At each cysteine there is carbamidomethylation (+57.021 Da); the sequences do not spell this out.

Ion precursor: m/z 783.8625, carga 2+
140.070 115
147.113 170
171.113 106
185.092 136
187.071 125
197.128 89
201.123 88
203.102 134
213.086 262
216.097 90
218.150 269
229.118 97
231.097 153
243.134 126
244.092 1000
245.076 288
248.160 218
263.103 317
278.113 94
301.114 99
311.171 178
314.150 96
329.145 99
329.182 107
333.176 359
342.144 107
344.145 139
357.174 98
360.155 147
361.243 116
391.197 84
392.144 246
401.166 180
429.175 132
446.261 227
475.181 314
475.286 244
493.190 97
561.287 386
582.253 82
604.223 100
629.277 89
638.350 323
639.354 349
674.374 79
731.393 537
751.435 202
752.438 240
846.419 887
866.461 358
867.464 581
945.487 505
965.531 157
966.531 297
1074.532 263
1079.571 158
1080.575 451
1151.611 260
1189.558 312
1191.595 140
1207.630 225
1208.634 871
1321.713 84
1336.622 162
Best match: ETFDEVDGIDIDAK (99%)
Chemical formula: C67H103N15O28 | Precursor error: +0.5 ppm | Matched intensity: 40% | Cleavages seen: 12 of 13 | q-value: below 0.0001 | From protein: Uncharacterized protein (Bd2754, Q6MJM0) | Location: 146-159
Peak assignments:
140.070 115 [?]
147.113 170 [y1]
171.113 106 [?]
185.092 136 [?]
187.071 125 [?]
197.128 89 [?]
201.123 88 [y2-NH3]
203.102 134 [a2]
213.086 262 [b2-H2O]
216.097 90 [?]
218.150 269 [y2]
229.118 97 [?]
231.097 153 [b2]
243.134 126 [?]
244.092 1000 [?]
245.076 288 [?]
248.160 218 [?]
263.103 317 [?]
278.113 94 [?]
301.114 99 [?]
311.171 178 [?]
314.150 96 [?]
329.145 99 [?]
329.182 107 [?]
333.176 359 [y3]
342.144 107 [?]
344.145 139 [internal-DEV]
357.174 98 [?]
360.155 147 [b3-H2O]
361.243 116 [?]
391.197 84 [?]
392.144 246 [internal-FDE]
401.166 180 [internal-EVDG]
429.175 132 [?]
446.261 227 [y4]
475.181 314 [b4-H2O]
475.286 244 [?]
493.190 97 [b4]
561.287 386 [y5]
582.253 82 [?]
604.223 100 [b5-H2O]
629.277 89 [?]
638.350 323 [?]
639.354 349 [?]
674.374 79 [y6]
731.393 537 [y7]
751.435 202 [?]
752.438 240 [?]
846.419 887 [y8]
866.461 358 [?]
867.464 581 [?]
945.487 505 [y9]
965.531 157 [?]
966.531 297 [?]
1074.532 263 [y10]
1079.571 158 [?]
1080.575 451 [?]
1151.611 260 [?]
1189.558 312 [y11]
1191.595 140 [?]
1207.630 225 [?]
1208.634 871 [?]
1321.713 84 [?]
1336.622 162 [y12]
Looks chimeric with: GGELGANVDIYNLTK (2+), giving b3 244.092, y2 248.160, b4 357.174, y3 361.243, y4 475.286, y5 638.350, y6 751.435, y7 866.461, y8 965.531, y9 1079.571, y11 1207.630

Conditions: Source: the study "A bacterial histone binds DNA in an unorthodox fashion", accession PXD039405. Protein cleavage by trypsin. Fragmented using HCD.